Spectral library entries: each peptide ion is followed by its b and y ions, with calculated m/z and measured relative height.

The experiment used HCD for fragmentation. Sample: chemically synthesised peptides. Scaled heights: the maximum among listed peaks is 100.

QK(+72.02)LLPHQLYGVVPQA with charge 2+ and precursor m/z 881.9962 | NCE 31
218.1135; 12% <y2>
315.1663; 100% <y3>
329.1819; 5% <b2>
414.2347; 7% <y4>
442.2660; 5% <b3>
459.2638; 1% <b7++>
515.8058; 5% <b8++>
555.3501; 2% <b4>
597.3375; 1% <b9++>
625.8482; 6% <b10++>
652.4028; 1% <b5>
675.3824; 3% <b11++>
789.4617; 4% <b6>
917.5203; 4% <b7>
974.5306; 1% <y9>
1030.6044; 3% <b8>
1111.5895; 1% <y10>
1193.6677; 2% <b9>
1250.6892; 3% <b10>
1349.7576; 9% <b11>
1448.8260; 9% <b12>

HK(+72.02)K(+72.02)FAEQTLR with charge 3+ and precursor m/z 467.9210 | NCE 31
175.1190; 100% <y1>
195.1290; 8% <y3++>
269.6528; 68% <b3++>
288.2030; 18% <y2>
338.1823; 26% <b2>
378.7056; 11% <b5++>
389.2507; 33% <y3>
432.7323; 8% <y7++>
443.2269; 8% <b6++>
517.3093; 63% <y4>
538.2984; 36% <b3>
557.7800; 2% <b8++>
646.3519; 67% <y5>
685.3668; 46% <b4>
717.3890; 18% <y6>
756.4039; 40% <b5>
864.4574; 2% <y7>
885.4465; 4% <b6>

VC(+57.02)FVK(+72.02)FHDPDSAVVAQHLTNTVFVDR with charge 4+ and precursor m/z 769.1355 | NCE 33
175.1190; 43% <y1>
290.1459; 8% <y2>
389.2143; 16% <y3>
536.2827; 17% <y4>
601.3198; 14% <y10++>
635.3511; 10% <y5>
657.0095; 8% <y18+++>
700.8677; 15% <y12++>
736.3988; 10% <y6>
750.4019; 14% <y13++>
799.9361; 9% <y14++>
850.4418; 27% <y7>
856.7662; 21% <y22+++>
878.9706; 15% <y16++>
889.7890; 16% <y23+++>
936.4841; 7% <y17++>
938.8118; 35% <y24+++>
951.4894; 83% <y8>
985.0105; 100% <y18++>
990.4866; 12% <b7>
1042.5240; 20% <y19++>
1064.5735; 62% <y9>
1111.0535; 21% <y20++>
1184.5876; 19% <y21++>
1201.6324; 51% <y10>
1220.0917; 8% <b21++>
1284.6458; 7% <y22++>
1329.6909; 13% <y11>
1400.7281; 36% <y12>
1499.7965; 21% <y13>

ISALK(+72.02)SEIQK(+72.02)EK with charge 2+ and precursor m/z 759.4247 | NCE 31
147.1128; 64% <y1>
201.1234; 24% <b2>
272.1605; 72% <b3>
276.1554; 10% <y2>
385.2445; 26% <b4>
401.2213; 12% <b7++>
467.2480; 6% <y7++>
476.2715; 26% <y3>
567.3060; 17% <y8++>
585.3607; 1% <b5>
604.3301; 19% <y4>
623.8481; 13% <y9++>
672.3926; 3% <b6>
702.8827; 3% <y11++>
717.4141; 38% <y5>
801.4352; 3% <b7>
846.4567; 25% <y6>
933.4888; 100% <y7>
1042.5779; 1% <b9>
1133.6049; 39% <y8>
1242.6940; 1% <b10>
1246.6890; 30% <y9>
1317.7261; 5% <y10>
1404.7581; 11% <y11>

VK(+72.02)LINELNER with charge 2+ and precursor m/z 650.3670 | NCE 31
175.1190; 30% <y1>
300.1918; 70% <b2>
304.1616; 7% <y2>
413.2758; 25% <b3>
418.2045; 6% <y3>
526.3599; 2% <b4>
531.2885; 10% <y4>
563.3112; 8% <b9++>
600.8328; 5% <y9++>
660.3311; 12% <y5>
774.3741; 33% <y6>
887.4581; 52% <y7>
996.5724; 2% <b8>
1000.5422; 100% <y8>
1200.6583; 2% <y9>

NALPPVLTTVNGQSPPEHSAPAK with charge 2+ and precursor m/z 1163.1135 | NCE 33
186.0873; 23% <b2>
299.1714; 23% <b3>
315.2027; 19% <y3>
386.2398; 13% <y4>
473.2718; 14% <y5>
610.3307; 12% <y6>
933.4789; 48% <y9>
965.5051; 9% <y19++>
1006.0158; 10% <b20++>
1014.0314; 100% <y20++>
1020.5109; 17% <y10>
1205.5909; 19% <y12>
1319.6339; 24% <y13>
1418.7023; 14% <y14>
1519.7500; 13% <y15>
1620.7976; 20% <y16>

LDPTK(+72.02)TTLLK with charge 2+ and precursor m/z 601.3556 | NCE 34
147.1128; 24% <y1>
229.1183; 20% <b2>
260.1969; 11% <y2>
373.2809; 3% <y3>
388.2498; 2% <y6++>
438.7737; 3% <y7++>
474.3286; 5% <y4>
487.3000; 100% <y8++>
544.8135; 3% <y9++>
575.3763; 15% <y5>
775.4924; 22% <y6>
876.5400; 36% <y7>
973.5928; 47% <y8>
1088.6198; 6% <y9>

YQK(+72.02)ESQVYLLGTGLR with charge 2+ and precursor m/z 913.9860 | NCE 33
175.1190; 29% <y1>
288.2030; 3% <y2>
292.1292; 35% <b2>
345.2245; 12% <y3>
446.2722; 7% <y4>
492.2453; 40% <b3>
503.2936; 51% <y5>
616.3777; 34% <y6>
621.2878; 8% <b4>
729.4617; 37% <y7>
836.3785; 3% <b6>
892.5251; 78% <y8>
935.4469; 4% <b7>
991.5935; 48% <y9>
1119.6521; 36% <y10>
1206.6841; 100% <y11>
1335.7267; 72% <y12>
1535.8428; 79% <y13>

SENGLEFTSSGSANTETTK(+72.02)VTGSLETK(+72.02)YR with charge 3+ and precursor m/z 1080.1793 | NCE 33
175.1190; 11% <y1>
217.0819; 4% <b2>
331.1248; 2% <b3>
338.1823; 14% <y2>
388.1463; 7% <b4>
501.2303; 4% <b5>
538.2984; 10% <y3>
563.7906; 1% <y9++>
630.2729; 6% <b6>
639.3461; 22% <y4>
768.3887; 21% <y5>
777.3414; 3% <b7>
878.3890; 2% <b8>
881.4727; 17% <y6>
965.4211; 2% <b9>
968.5048; 21% <y7>
1025.5262; 55% <y8>
1052.4531; 2% <b10>
1126.5739; 100% <y9>
1196.5066; 1% <b12>
1225.6423; 44% <y10>
1425.7584; 11% <y11>
1526.8060; 7% <y12>
1627.8538; 6% <y13>
1756.8964; 2% <y14>

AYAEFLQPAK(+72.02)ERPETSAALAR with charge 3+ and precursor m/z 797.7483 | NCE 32
175.1190; 12% <y1>
235.1077; 22% <b2>
246.1561; 2% <y2>
306.1448; 12% <b3>
359.2401; 1% <y3>
435.1874; 8% <b4>
501.3144; 1% <y5>
536.2989; 5% <y10++>
582.2559; 3% <b5>
588.3464; 1% <y6>
596.3058; 1% <b10++>
600.8202; 3% <y11++>
660.8271; 2% <b11++>
689.3940; 4% <y7>
695.3399; 6% <b6>
700.8782; 4% <y12++>
736.3968; 3% <y13++>
784.9232; 100% <y14++>
818.4366; 1% <y8>
823.3985; 3% <b7>
848.9525; 38% <y15++>
905.4945; 30% <y16++>
915.4894; 3% <y9>
979.0287; 29% <y17++>
991.4883; 1% <b9>
1043.5500; 9% <y18++>
1079.0686; 14% <y19++>
1191.6045; 1% <b10>

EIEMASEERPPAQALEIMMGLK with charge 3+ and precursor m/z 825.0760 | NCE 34
147.1128; 58% <y1>
243.1339; 64% <b2>
260.1969; 21% <y2>
317.2183; 28% <y3>
372.1765; 31% <b3>
448.2588; 43% <y4>
579.2993; 22% <y5>
692.3834; 23% <y6>
842.4496; 26% <y15++>
950.4870; 90% <y17++>
986.0056; 100% <y18++>
1051.5258; 68% <y19++>
1116.0471; 54% <y20++>
1133.6057; 28% <y10>
1398.7484; 29% <y13>

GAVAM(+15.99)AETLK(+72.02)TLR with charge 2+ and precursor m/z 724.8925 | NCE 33
129.0659; 3% <b2>
175.1190; 24% <y1>
228.1343; 43% <b3>
288.2030; 8% <y2>
299.1714; 16% <b4>
389.2507; 20% <y3>
446.2068; 7% <b5>
517.2439; 2% <b6>
575.8105; 3% <y9++>
589.3668; 20% <y4>
646.2865; 4% <b7>
702.4509; 18% <y5>
803.4985; 47% <y6>
932.5411; 56% <y7>
1003.5782; 100% <y8>
1150.6136; 25% <y9>
1221.6508; 21% <y10>

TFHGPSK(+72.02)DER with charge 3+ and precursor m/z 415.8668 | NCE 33
175.1190; 54% <y1>
193.5948; 3% <b3++>
249.1234; 2% <b2>
304.1616; 100% <y2>
310.1559; 2% <y4++>
386.1823; 22% <b3>
419.1885; 56% <y3>
443.2037; 14% <b4>
499.2385; 8% <y8++>
540.2565; 2% <b5>
619.3046; 18% <y4>
706.3366; 20% <y5>
803.3893; 10% <y6>
860.4108; 36% <y7>